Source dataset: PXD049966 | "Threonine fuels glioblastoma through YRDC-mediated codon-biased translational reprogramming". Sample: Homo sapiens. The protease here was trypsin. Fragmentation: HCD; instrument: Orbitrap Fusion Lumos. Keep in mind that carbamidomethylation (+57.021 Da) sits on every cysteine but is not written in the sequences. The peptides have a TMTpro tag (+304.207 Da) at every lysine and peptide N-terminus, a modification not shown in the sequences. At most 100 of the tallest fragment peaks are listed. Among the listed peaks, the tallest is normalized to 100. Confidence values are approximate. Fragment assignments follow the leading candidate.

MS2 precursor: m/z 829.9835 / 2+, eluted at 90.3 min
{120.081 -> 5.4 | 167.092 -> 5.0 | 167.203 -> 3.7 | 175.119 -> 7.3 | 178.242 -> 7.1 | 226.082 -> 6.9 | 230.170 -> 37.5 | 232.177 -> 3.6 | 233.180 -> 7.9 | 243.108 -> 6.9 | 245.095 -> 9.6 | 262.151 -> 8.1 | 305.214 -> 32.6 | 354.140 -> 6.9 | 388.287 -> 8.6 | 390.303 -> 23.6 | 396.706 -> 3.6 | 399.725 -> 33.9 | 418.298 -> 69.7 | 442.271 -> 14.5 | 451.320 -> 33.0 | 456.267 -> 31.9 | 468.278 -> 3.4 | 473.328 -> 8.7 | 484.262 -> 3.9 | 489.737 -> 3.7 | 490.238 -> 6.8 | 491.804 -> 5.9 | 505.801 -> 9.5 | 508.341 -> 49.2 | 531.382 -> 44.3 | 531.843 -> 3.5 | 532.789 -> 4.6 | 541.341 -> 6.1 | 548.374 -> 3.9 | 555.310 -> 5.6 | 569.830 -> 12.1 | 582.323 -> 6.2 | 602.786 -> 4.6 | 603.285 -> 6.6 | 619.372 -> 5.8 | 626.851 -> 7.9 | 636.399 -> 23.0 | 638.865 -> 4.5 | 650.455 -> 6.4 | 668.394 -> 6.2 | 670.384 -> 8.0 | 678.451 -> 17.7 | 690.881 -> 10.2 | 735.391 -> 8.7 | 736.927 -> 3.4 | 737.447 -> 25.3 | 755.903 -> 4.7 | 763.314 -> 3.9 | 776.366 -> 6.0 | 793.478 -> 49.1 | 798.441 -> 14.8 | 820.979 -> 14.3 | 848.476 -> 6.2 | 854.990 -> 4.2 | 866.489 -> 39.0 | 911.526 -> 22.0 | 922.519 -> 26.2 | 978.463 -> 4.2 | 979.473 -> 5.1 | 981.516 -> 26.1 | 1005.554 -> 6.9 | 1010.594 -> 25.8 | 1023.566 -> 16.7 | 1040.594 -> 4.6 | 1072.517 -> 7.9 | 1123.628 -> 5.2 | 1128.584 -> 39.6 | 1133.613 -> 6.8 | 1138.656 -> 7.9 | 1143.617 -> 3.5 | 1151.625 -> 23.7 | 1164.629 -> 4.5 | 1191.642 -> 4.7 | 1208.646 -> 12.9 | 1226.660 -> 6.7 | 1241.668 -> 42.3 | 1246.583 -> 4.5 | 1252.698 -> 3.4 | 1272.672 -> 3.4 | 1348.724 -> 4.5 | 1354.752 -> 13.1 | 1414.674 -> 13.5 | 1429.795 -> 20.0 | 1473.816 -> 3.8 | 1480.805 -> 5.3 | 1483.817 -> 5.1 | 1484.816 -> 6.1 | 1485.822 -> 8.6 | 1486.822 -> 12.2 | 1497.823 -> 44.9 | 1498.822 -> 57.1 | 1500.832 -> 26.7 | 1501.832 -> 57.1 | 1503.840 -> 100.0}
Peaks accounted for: imm. F = 120.08, intact tag = 305.21, a1 = 390.30, b1 = 418.30, y1 = 451.32, y2 = 508.34, b2 = 531.38, y3-NH3 = 619.37, y3 = 636.40, a3 = 650.46, b3 = 678.45, y4 = 737.45, b4 = 793.48, parent-H2O^2 = 820.98, y5-H2O = 848.48, y5 = 866.49, b5 = 922.52, y6 = 981.52, b6-H2O = 1005.55, b6 = 1023.57, a7 = 1123.63, y7 = 1128.58, b7-H2O = 1133.61, b7 = 1151.63, b8 = 1208.65, y8 = 1241.67
Sequence: LLFDETQGK
P(correct): 99%
Competing matches: none
Chemical formula: C63[13C]14H125N13[15N]4O22; Bonds covered: 8 of 8; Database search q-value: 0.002; Species: Homo sapiens; Measured neutral mass: 1657.952 Da; Order not fixed by the main ion series: none